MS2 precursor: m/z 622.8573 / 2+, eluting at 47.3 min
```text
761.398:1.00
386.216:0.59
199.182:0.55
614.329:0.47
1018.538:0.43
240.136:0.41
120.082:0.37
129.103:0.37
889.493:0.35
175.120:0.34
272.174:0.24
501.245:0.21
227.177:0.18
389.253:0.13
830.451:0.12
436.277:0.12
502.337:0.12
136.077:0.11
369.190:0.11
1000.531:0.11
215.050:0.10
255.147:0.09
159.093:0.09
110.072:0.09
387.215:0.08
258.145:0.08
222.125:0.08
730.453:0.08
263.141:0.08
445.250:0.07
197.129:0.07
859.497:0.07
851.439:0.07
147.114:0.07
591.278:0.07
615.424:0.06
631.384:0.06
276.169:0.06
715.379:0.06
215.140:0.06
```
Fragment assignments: 175.120 y1, 272.174 y2, 386.216 y3, 501.245 y4, 614.329 y5, 761.398 y6, 889.493 y7, 445.250 y7++, 1018.538 y8, 227.177 b2, 631.384 b5, 859.497 b7, 255.147 y2-NH3, 369.190 y3-NH3, 1000.531 y8-H2O, 199.182 a2, 240.136 internal-EK-H2O, 258.145 internal-EK, 120.082 imm. F
Assignment: LIEKFIDNPR
Confidence: high
Competing matches: none found
Modified residues: none | Mass error: +6.1 ppm | Backbone bonds with an ion: 8 of 9 | Protein's organism: Homo sapiens | Precursor neutral mass: 1243.700 Da | Order taken from the database: none

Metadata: The analysed material came from Homo sapiens. MS2 fragmentation method: HCD.